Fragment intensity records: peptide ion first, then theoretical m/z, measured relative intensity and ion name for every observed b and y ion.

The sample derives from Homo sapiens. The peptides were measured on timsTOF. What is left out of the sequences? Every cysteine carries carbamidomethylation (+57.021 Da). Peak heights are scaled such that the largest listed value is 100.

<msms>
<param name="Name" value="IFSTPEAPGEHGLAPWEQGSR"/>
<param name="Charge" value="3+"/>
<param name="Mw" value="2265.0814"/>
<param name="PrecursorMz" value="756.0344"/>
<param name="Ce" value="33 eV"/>
<Mz>261.1598 348.1918 449.2395 859.4057 860.9055 909.4319 910.4362 930.4428 974.4654 1003.4717 1029.4888 1077.0060 1100.5483</Mz>
<y>63 91 44 48 68 100 83 74 26 85 42 89 88</y>
<ion>"b2" "b3" "b4" "y7" "y16++" "y17++" "b17++" "y8" "b18++" "y19++" "b10" "y20++" "y10"</ion>
</msms>

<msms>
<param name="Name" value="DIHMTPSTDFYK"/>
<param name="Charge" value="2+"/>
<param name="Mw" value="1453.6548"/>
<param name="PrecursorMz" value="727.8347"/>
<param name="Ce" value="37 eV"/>
<Mz>310.1761 366.1772 457.2445 497.2177 572.2715 598.2654 673.3192 782.3502 857.4039 958.4517 998.4247 1089.4921</Mz>
<y>30 100 30 10 34 48 29 23 38 70 12 41</y>
<ion>"y2" "b3" "y3" "b4" "y4" "b5" "y5" "b7" "y7" "y8" "b9" "y9"</ion>
</msms>

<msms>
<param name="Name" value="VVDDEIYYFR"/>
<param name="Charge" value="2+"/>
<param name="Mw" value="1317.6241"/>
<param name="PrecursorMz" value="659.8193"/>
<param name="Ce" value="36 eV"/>
<Mz>314.1711 322.1874 429.1980 485.2507 558.2406 648.3140 671.3246 761.3981 890.4407 1005.4677 1120.4945 1219.5630</Mz>
<y>36 57 68 63 33 100 39 18 27 43 75 41</y>
<ion>"b3" "y2" "b4" "y3" "b5" "y4" "b6" "y5" "y6" "y7" "y8" "y9"</ion>
</msms>

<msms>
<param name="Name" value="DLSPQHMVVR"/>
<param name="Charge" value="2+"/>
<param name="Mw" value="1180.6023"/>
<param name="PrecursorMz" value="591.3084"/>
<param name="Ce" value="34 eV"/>
<Mz>316.1503 373.2558 504.2963 641.3552 769.4138 866.4665 908.4294 953.4985</Mz>
<y>27 23 37 100 19 25 20 24</y>
<ion>"b3" "y3" "y4" "y5" "y6" "y7" "b8" "y8"</ion>
</msms>

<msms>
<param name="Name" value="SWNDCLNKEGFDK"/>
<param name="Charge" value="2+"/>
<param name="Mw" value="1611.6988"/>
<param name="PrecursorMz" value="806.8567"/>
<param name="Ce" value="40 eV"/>
<Mz>274.1186 409.2082 466.2296 503.1885 595.2722 663.2191 723.3672 890.3461 950.4942 1147.4836 1339.5947</Mz>
<y>68 61 22 99 100 29 47 95 31 24 85</y>
<ion>"b2" "y3" "y4" "b4" "y5" "b5" "y6" "b7" "y8" "b9" "y11"</ion>
</msms>